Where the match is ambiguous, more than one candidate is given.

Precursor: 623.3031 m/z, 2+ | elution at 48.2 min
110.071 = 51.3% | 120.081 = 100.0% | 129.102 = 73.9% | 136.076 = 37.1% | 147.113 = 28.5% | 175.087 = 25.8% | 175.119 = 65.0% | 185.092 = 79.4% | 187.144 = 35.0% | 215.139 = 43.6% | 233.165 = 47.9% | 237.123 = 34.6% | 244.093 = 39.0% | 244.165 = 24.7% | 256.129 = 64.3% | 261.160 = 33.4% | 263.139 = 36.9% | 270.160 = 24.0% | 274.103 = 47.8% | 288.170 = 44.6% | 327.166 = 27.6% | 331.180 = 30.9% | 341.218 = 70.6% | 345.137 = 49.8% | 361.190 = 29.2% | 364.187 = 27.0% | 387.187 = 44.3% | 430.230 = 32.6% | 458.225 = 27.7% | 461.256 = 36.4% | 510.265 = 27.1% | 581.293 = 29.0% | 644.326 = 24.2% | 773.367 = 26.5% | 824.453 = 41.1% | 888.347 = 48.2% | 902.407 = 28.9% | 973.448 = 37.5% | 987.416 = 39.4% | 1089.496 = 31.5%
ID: (ac)-AAAAEESGWRR
Estimated probability: 0.99
Modified residues: acetylation on the N-terminus
Molecular formula: C52H80N18O18
Monoisotopic mass: 1244.5898 Da
Mass error: +1.5 ppm
Cleavages seen: 5 of 10
Protein match: Pyrroline-5-carboxylate reductase 3 (PYCR3, Q58D08)
Taxon: Bos taurus
Precursor neutral mass: 1244.592 Da
Fragment assignments:
110.071 = 51.3% "none" | 120.081 = 100.0% "none" | 129.102 = 73.9% "none" | 136.076 = 37.1% "none" | 147.113 = 28.5% "none" | 175.087 = 25.8% "none" | 175.119 = 65.0% "y1+" | 185.092 = 79.4% "b2+" | 187.144 = 35.0% "none" | 215.139 = 43.6% "none" | 233.165 = 47.9% "none" | 237.123 = 34.6% "none" | 244.093 = 39.0% "none" | 244.165 = 24.7% "none" | 256.129 = 64.3% "b3+" | 261.160 = 33.4% "none" | 263.139 = 36.9% "none" | 270.160 = 24.0% "none" | 274.103 = 47.8% "internal ESG" | 288.170 = 44.6% "none" | 327.166 = 27.6% "b4+" | 331.180 = 30.9% "y5++" | 341.218 = 70.6% "none" | 345.137 = 49.8% "none" | 361.190 = 29.2% "none" | 364.187 = 27.0% "none" | 387.187 = 44.3% "y6-NH3++" | 430.230 = 32.6% "none" | 458.225 = 27.7% "none" | 461.256 = 36.4% "none" | 510.265 = 27.1% "none" | 581.293 = 29.0% "none" | 644.326 = 24.2% "y5-NH3+" | 773.367 = 26.5% "y6-NH3+" | 824.453 = 41.1% "none" | 888.347 = 48.2% "none" | 902.407 = 28.9% "y7-NH3+" | 973.448 = 37.5% "y8-NH3+" | 987.416 = 39.4% "none" | 1089.496 = 31.5% "none"

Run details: Sample origin: Bos taurus. Digestion of the proteins employed trypsin. Spectra were recorded on Orbitrap Exploris 480 using HCD fragmentation.